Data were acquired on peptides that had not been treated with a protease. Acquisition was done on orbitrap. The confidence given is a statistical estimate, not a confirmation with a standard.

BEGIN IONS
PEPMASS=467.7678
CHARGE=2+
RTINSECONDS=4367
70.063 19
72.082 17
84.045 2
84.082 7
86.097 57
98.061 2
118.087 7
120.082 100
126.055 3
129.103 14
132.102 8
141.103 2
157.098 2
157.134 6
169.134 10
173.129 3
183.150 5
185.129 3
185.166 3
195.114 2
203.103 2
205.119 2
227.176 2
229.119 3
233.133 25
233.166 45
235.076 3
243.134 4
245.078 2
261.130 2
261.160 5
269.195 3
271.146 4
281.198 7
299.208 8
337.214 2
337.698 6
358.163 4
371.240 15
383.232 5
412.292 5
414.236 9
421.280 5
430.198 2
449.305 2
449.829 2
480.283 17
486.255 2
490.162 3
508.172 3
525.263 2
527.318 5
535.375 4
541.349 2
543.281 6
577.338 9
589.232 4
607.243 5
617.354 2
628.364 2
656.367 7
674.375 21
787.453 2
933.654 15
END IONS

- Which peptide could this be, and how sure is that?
  #1 FLGKIDEL (very strong)

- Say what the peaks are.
  132.102 → y_1 +L
617.354 → y_5
787.453 → y_7 +LG
261.160 → b_2 +FL
337.698 → b_6^2
243.134 → y_2-18
358.163 → y_3-18
541.349 → b_5-18
233.166 → a_2
229.119 → int. ID
245.078 → int. DE
299.208 → int. LGK
412.292 → int. LGKI
414.236 → int. GKID
486.255 → int. KIDE
84.045 → imm(E-18)
84.082 → imm(K-17)
86.097 → imm(L/I)
120.082 → imm(F)